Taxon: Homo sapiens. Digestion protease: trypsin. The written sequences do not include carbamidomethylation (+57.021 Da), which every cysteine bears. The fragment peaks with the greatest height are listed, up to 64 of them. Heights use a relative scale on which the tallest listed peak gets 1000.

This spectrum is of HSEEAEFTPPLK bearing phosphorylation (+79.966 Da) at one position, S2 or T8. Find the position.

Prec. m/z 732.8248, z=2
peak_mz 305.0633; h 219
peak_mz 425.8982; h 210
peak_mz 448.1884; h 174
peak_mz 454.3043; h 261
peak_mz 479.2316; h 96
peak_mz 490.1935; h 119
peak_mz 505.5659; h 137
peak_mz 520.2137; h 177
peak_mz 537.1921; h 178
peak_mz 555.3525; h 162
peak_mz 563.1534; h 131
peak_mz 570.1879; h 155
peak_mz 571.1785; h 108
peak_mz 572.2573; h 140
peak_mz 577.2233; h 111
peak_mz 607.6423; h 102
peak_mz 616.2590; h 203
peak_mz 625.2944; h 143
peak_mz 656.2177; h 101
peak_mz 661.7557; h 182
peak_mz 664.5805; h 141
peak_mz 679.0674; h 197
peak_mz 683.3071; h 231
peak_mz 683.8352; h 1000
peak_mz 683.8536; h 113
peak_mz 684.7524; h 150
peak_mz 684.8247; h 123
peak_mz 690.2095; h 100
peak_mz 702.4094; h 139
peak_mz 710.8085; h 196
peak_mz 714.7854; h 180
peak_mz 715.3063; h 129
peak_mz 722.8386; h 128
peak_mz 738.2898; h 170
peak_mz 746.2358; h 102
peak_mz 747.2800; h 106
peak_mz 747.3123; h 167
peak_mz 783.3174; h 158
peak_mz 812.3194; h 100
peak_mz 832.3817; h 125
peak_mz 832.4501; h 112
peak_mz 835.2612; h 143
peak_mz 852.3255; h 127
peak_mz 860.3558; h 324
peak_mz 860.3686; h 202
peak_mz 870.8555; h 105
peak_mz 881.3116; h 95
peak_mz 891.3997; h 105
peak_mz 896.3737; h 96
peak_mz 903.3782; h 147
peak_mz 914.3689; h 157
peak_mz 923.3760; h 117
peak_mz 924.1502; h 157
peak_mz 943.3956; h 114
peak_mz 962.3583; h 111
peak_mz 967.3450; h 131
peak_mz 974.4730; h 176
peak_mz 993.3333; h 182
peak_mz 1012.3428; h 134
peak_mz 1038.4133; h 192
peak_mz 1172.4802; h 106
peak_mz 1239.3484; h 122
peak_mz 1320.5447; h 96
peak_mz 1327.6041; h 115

Site assignment: S2 (HS[+79.9663]EEAEFTPPLK). The observation of b2 at 305.0633, y5 at 555.3525 and y6 at 702.4094 is consistent with S2 and inconsistent with T8.

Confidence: 99%
Fragment annotation:
- 305.0633: b2
- 454.3043: y4
- 555.3525: y5
- 563.1534: b4
- 683.8352: precursor-H3PO4^2+
- 702.4094: y6
- 812.3194: b7-H3PO4
- 993.3333: b8-H2O
- 1327.6041: y11